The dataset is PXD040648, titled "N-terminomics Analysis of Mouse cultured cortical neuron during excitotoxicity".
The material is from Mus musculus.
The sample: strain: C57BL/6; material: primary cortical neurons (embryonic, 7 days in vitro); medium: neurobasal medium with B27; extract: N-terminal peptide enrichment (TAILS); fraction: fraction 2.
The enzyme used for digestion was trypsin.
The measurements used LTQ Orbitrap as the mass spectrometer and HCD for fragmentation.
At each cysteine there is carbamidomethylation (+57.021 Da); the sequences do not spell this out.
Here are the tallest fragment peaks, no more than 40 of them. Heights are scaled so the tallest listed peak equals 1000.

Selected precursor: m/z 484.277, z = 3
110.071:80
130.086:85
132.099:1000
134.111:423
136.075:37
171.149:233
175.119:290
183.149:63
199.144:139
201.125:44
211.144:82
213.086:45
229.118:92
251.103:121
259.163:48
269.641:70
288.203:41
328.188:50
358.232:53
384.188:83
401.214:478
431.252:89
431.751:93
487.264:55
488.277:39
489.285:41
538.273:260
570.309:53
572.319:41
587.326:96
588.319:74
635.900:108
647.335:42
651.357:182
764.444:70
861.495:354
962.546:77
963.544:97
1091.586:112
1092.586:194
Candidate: (+32.06)-EVVETPLLHPER (0.90)
Elemental formula: C65H103[2H]4N17O20; Calculated mass: 1449.8129 Da; Intensity explained: 61%; Measured neutral mass: 1449.809 Da; Stretches of unproven order: E1-V3, P10-E11
Fragment matches: y1 = 175.119; y3 = 401.214; y4 = 538.273; y4++ = 269.641; y5 = 651.357; y6 = 764.444; y7 = 861.495; y7++ = 431.252; y8 = 962.546; y9 = 1091.586; b4 = 489.285; y3-NH3 = 384.188; b5-H2O = 572.319; a1 = 134.111; internal VV-CO = 171.149; internal PL-CO = 183.149; internal VV = 199.144; internal VE-CO = 201.125; internal PL = 211.144; internal VE = 229.118; internal VVE = 328.188; immonium H = 110.071; y7++ iso1 = 431.751